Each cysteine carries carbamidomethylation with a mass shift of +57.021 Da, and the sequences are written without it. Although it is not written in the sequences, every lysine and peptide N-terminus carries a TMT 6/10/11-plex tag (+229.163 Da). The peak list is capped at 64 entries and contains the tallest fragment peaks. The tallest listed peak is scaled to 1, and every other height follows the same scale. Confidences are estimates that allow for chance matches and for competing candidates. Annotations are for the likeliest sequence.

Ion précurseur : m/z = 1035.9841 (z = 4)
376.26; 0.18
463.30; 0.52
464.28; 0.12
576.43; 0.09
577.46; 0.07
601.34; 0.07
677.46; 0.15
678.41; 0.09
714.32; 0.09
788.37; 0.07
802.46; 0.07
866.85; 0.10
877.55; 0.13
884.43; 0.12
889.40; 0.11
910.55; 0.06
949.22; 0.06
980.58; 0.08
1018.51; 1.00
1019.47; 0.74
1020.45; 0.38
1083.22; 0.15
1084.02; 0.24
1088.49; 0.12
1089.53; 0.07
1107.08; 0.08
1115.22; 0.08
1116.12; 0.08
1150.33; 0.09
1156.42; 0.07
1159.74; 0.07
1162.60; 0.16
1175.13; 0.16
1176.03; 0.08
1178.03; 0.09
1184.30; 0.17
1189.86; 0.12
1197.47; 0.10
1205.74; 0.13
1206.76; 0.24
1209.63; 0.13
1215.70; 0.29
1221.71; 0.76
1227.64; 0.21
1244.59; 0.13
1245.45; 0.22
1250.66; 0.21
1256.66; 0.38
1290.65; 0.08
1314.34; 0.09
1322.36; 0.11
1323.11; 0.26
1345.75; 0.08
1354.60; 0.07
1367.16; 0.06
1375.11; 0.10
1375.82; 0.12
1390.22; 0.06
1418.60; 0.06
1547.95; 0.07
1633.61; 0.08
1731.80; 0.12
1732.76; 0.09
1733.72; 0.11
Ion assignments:
m/z 376.26: y(1)
m/z 463.30: y(2)
m/z 576.43: y(3)
m/z 677.46: y(4)
m/z 877.55: y(6)
m/z 1083.22: y(18)^2
m/z 1205.74: y(21)^2
m/z 788.37: b(5)
m/z 889.40: b(6)
m/z 1244.59: b(9)
m/z 1731.80: b(14)
m/z 1175.13: b(20)^2
m/z 1345.75: y(11)-18
m/z 1227.64: b(9)-17
m/z 1018.51: b(7) or y(17)^2
m/z 464.28: y(2)+i
Putative peptide: SLQDDTEPEN(deam)GSDISSAENEQTEADQATAAETLSK
Probability correct: 0.65
Other possibilities: SLQDDTEPENGSDISSAEN(deam)EQTEADQATAAETLSK - 0.05
The site of the modification is ambiguous.

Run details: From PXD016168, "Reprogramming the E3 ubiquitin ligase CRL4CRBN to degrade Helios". Source organism: Homo sapiens. Experimental condition: run type: fraction series; strain: Jurkat; material: cells; health: T-cell acute lymphoblastic leukemia cell line; time: 4 hours; tmt channels: vehicle (DMSO) x3, ALV1 1 µM, ALV2 1 µM; fraction: 1. enzyme=trypsin. MS instrument: Orbitrap Fusion Lumos | fragmentation: CID. Fragment m/z values are accurate only to about 0.5.